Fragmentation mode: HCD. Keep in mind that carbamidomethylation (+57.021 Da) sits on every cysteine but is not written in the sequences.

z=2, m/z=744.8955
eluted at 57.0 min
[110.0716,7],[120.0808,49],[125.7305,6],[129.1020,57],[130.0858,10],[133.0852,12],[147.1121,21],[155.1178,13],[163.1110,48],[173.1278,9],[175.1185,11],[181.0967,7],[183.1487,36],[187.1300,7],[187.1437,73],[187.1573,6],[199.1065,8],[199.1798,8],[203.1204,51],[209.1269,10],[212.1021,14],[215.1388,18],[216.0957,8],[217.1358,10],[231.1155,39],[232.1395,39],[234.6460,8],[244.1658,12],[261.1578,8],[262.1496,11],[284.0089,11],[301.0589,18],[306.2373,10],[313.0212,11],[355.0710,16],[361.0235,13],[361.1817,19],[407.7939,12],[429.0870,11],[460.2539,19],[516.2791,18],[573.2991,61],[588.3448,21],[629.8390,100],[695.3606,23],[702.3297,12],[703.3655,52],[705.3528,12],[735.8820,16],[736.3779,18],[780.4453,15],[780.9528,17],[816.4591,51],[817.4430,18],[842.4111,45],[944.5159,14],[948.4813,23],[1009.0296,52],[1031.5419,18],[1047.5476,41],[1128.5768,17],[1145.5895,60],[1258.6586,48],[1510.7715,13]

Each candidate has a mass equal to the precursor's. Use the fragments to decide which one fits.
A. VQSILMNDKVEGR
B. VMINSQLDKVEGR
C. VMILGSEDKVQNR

VMINSQLDKVEGR, choice B. Matched b and y ions: 7 for A, 16 for B and 8 for C.

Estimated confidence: 0.99
Peak annotations:
175.1185 y1
203.1204 a2
216.0957 int. SQ
231.1155 b2
232.1395 y2
361.1817 y3
460.2539 y4
516.2791 y9++
573.2991 y10++
588.3448 y5
629.8390 y11++
695.3606 y12++
703.3655 y6
735.8820 parent-H2O++
736.3779 parent-NH3++
816.4591 y7
944.5159 y8
1031.5419 y9
1145.5895 y10
1258.6586 y11